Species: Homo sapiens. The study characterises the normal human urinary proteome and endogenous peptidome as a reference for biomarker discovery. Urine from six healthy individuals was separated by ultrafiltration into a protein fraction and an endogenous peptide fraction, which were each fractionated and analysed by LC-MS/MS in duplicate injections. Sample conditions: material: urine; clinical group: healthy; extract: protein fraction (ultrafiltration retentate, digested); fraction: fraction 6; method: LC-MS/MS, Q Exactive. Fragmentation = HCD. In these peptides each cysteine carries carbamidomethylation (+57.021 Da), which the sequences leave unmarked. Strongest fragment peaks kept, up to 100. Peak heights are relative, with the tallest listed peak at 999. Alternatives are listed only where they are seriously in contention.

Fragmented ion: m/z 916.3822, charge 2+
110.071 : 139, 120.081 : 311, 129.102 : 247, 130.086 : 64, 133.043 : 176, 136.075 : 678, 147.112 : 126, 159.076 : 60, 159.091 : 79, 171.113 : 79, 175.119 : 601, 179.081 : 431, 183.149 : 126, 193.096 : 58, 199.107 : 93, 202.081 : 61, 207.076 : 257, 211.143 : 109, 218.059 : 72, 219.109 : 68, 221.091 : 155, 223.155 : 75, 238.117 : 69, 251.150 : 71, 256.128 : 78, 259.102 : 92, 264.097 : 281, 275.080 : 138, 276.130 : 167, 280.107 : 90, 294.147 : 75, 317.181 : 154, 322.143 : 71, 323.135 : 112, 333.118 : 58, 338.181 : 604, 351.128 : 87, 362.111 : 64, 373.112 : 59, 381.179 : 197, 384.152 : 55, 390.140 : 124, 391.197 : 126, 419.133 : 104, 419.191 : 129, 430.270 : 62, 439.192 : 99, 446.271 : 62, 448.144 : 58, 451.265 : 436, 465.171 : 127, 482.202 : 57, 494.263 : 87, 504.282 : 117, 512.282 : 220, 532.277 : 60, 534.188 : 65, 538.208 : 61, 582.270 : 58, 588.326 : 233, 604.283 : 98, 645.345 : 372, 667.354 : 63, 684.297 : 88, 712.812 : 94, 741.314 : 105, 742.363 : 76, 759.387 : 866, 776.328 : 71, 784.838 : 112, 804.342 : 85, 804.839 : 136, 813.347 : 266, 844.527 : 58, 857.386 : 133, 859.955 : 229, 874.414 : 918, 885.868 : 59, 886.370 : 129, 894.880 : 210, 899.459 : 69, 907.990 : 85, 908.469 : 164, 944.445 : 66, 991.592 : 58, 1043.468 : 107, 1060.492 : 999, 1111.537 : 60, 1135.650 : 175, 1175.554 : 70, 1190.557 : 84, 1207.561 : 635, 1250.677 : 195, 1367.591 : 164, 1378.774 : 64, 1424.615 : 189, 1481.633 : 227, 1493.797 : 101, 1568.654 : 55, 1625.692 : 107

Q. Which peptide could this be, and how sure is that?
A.
* (+43.01)-YGSGGCFWDNGHLYR 0.99

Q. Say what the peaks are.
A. 110.071 (immonium H) | 120.081 (immonium F) | 133.043 (immonium C(cam)) | 136.075 (immonium Y) | 159.091 (immonium W) | 175.119 (y1) | 179.081 (a1) | 202.081 (internal GSG) | 207.076 (b1) | 218.059 (internal GC) | 223.155 (internal HL-CO) | 251.150 (internal HL) | 259.102 (internal GSGG) | 264.097 (b2) | 275.080 (internal GGC) | 323.135 (a3) | 333.118 (b3-H2O) | 338.181 (y2) | 351.128 (b3) | 362.111 (internal SGGC) | 390.140 (b4-H2O) | 451.265 (y3) | 465.171 (b5) | 588.326 (y4) | 604.283 (y9++) | 645.345 (y5) | 684.297 (y10++) | 712.812 (y11++) | 741.314 (y12++) | 742.363 (y6-NH3) | 759.387 (y6) | 776.328 (y13-NH3++) | 784.838 (y13++) | 804.342 (y14-H2O++) | 804.839 (y14-NH3++) | 813.347 (y14++) | 857.386 (y7-NH3) | 874.414 (y7) | 1043.468 (y8-NH3) | 1060.492 (y8) | 1207.561 (y9) | 1367.591 (y10) | 1424.615 (y11) | 1481.633 (y12) | 1568.654 (y13) | 1625.692 (y14)

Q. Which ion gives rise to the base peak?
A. m/z 1060.492 is y8: the last 8 residues (WDNGHLYR), charge 1+.

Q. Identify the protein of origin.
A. Phosphoinositide-3-kinase-interacting protein 1 (PIK3IP1, Q96FE7), residues 20 to 34.

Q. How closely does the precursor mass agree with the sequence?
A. Expected m/z 916.3839; deviation -1.9 ppm.

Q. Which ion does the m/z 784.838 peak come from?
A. Identity of m/z 784.838: y13++ - the last 13 residues (SGGCFWDNGHLYR), charge 2+.